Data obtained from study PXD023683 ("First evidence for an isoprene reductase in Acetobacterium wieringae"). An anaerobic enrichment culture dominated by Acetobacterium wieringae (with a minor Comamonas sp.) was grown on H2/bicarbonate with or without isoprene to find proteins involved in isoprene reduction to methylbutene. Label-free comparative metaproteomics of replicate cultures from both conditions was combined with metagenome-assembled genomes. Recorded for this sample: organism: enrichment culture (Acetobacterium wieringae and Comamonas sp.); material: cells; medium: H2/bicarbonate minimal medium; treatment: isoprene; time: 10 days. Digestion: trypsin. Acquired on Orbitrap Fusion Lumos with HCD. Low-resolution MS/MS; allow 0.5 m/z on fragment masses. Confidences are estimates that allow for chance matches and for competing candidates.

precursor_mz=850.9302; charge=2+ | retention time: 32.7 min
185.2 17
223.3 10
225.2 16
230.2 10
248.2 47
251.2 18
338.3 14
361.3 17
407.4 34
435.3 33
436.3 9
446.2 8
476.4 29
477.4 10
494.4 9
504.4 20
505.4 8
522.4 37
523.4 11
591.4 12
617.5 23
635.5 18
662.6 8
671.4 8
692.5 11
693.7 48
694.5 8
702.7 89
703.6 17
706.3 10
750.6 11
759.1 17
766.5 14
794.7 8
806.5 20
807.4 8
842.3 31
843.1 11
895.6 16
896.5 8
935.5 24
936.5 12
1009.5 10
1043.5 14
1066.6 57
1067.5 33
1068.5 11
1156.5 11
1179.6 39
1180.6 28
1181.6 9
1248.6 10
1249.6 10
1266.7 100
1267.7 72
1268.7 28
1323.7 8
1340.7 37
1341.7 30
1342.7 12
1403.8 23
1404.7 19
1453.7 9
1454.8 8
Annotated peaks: y11 1266.7 | y12++ 702.7 | y11 isotope 1267.7 | y9 1066.6 | y2 248.2 | y10 1179.6 | b5 522.4 | b12 1340.7 | a4 407.4 | y9 isotope 1067.5 | b4 435.3 | precursor-H2O++ 842.3 | b12 isotope 1341.7 | y4 476.4 | y10 isotope 1180.6 | y8 935.5 | y12 1403.8 | b6-H2O 617.5 | y7 806.5 | b5-H2O 504.4 | y12 isotope 1404.7 | b6 635.5 | b2 185.2 | y3 361.3 | y13++ 759.1 | b8 895.6 | b7 766.5 | y5 591.4 | y8 isotope 936.5 | y6 692.5 | b5 isotope 523.4 | y4 isotope 477.4 | y11-H2O 1248.6 | y2-H2O 230.2 | b9 1009.5 | a5 494.4 | b13 1453.7 | b4 isotope 436.3 | y7 isotope 807.4 | b5-H2O isotope 505.4 | b8 isotope 896.5 | y14++ 794.7 | b12-NH3 1323.7 | b13 isotope 1454.8
First choice: LALHSIMENTDDITK (almost certain)
Explained intensity: 79%
Observed mass: 1699.846 Da